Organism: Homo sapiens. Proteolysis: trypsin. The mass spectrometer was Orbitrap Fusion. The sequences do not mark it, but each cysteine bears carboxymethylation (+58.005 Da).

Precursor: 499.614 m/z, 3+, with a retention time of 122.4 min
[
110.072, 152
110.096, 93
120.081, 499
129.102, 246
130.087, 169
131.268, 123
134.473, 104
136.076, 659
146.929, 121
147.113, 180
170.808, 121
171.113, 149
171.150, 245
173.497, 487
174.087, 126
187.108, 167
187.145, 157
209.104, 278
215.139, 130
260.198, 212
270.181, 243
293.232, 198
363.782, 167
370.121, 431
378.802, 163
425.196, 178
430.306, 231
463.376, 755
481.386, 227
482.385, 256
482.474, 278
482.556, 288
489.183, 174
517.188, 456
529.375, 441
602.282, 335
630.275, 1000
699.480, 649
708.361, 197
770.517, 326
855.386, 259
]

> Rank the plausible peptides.
1) AHCFLPAGIVAVLK [99%]

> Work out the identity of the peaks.
immonium H (110.07); immonium F (120.08); y1-H2O (129.10); y1-NH3 (130.09); y1 (147.11); int. GI (171.11); b2 (209.10); y2 (260.20); int. GIV (270.18); b3 (370.12); y4 (430.31); b4 (517.19); y5 (529.38); a5 (602.28); b5 (630.28); y7 (699.48); y8 (770.52); b8 (855.39)

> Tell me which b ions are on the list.
b2, b3, b4, b5 and b8.

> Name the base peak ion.
m/z 630.275 = b5; the first 5 residues (AHCFL), charge 1+.